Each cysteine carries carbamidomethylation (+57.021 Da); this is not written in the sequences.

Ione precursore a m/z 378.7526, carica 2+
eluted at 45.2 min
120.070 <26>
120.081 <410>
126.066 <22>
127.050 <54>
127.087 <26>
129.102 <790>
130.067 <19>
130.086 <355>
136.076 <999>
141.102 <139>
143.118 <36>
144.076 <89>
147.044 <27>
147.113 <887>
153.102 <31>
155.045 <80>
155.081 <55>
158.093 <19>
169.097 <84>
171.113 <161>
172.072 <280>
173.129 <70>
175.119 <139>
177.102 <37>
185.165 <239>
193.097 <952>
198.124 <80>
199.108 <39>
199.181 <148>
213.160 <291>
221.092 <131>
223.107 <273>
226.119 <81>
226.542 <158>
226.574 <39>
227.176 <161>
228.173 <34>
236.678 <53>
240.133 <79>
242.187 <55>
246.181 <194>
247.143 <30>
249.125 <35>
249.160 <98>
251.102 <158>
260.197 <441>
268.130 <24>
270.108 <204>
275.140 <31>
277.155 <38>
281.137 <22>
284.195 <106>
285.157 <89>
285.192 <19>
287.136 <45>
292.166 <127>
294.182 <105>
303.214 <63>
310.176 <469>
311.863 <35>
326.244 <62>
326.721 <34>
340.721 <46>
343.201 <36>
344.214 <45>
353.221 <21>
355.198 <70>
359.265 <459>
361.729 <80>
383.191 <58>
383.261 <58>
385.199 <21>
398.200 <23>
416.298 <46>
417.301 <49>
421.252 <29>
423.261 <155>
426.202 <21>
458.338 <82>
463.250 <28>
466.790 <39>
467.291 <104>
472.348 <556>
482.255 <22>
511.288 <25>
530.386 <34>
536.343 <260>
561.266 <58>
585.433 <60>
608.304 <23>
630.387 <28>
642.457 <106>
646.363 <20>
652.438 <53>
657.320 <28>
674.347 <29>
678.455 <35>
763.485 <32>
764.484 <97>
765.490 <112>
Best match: NGIIVLK
Certainty: very strong
Close rivals: none found
Formula: C35H65N9O9 | Error: +0.2 ppm | Backbone bonds with an ion: 6 of 6 | Protein: Ribosomal protein L11 methyltransferase (prmA, H9UET4) | Residues: 106-112 | Species: Fervidobacterium pennivorans | Order taken from the database: none
Marked peaks: y1-H2O+ = 129.102; y1-NH3+ = 130.086; a2+ = 144.076; y1+ = 147.113; b2-NH3+ = 155.045; b2+ = 172.072; y4++ = 236.678; y2-H2O+ = 242.187; y2+ = 260.197; b3-NH3+ = 268.130; GII internal = 284.195; b3+ = 285.157; IIV internal = 326.244; y3+ = 359.265; y4+ = 472.348; y5+ = 585.433; y6+ = 642.457

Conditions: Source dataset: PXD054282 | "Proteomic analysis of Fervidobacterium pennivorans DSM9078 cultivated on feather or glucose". Source organism: Fervidobacterium pennivorans DSM 9078. Sample details: strain: DSM 9078; genome: CP003260. The digest was prepared with trypsin. Data acquired on Orbitrap Exploris 480.